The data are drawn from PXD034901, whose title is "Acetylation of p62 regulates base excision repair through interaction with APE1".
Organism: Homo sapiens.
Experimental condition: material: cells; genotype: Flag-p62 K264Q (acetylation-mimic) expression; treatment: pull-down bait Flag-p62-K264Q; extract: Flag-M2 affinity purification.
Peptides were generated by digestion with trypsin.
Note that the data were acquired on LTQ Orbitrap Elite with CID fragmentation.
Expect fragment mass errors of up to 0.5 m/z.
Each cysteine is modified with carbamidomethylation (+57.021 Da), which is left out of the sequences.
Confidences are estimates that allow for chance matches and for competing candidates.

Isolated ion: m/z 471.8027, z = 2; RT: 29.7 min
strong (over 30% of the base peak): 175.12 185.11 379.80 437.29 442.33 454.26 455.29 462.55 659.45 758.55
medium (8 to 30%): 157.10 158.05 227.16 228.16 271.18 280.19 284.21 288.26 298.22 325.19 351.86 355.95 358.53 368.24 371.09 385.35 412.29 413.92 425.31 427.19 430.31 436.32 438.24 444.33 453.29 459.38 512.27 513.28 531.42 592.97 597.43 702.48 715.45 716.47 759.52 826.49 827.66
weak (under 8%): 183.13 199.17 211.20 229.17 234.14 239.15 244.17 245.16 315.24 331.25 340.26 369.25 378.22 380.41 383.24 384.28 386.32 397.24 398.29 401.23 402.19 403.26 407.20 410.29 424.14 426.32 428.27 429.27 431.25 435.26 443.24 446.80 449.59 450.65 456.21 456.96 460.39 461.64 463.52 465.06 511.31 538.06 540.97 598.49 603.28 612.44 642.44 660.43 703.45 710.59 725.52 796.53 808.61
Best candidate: ALVQSLLAK
Confidence: 0.90
Modified residues: none; Formula: C43H79N11O12; Monoisotopic mass: 941.5910 Da; Matched intensity: 28%; Observed mass: 941.591 Da
Assigned peaks: 157.10 a2, 185.11 b2, 284.21 b3, 331.25 y3, 379.80 y7^2, 412.29 b4, 436.32 y8^2, 444.33 y4, 462.55 precursor-18^2, 531.42 y5, 612.44 b6, 642.44 y6-17, 659.45 y6, 660.43 y6+i, 725.52 b7, 758.55 y7, 759.52 y7+i, 796.53 b8